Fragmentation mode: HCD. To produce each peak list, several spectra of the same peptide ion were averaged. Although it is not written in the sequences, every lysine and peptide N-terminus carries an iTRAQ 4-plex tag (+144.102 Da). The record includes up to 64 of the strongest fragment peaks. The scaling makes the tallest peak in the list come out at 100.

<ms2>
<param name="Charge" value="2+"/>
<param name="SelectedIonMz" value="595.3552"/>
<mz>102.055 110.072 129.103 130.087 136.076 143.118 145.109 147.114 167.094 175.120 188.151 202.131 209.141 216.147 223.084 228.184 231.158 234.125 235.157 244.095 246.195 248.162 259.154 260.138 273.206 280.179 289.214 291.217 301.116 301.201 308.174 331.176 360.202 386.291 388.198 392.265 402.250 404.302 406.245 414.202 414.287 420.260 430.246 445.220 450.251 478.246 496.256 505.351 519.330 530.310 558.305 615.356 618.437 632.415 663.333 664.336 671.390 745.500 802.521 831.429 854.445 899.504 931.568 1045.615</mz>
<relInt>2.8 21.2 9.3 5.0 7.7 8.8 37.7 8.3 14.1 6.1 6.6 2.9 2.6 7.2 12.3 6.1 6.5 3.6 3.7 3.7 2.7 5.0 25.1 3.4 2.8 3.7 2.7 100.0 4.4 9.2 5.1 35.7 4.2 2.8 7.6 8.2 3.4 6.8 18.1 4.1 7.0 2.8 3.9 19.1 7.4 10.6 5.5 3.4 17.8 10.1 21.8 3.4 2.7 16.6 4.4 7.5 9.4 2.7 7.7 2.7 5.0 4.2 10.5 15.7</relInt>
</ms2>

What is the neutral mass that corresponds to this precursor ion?
Mass (neutral) 1188.696 Da, computed as (m/z − 1.00728) × 2.

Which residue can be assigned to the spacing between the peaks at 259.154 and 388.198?
Difference 129.044, in line with glutamate (E) (residue mass 129.043).

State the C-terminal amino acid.
Lysine, i.e. K.

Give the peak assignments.
- 291.22: y1
- 145.11: whole tag
- 259.15: b1
- 558.31: b4
- 445.22: b3
- 406.25: y2
- 519.33: y3
- 632.42: y4
- 931.57: y7
- 530.31: a4
- 671.39: b5
- 802.52: y6
- 388.20: b2
- 231.16: a1
- 899.50: b7
- 360.20: a2
- 102.06: E immonium
- 273.21: y1-18
- 745.50: y5

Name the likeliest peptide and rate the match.
NEGIIIDK
How sure: 99%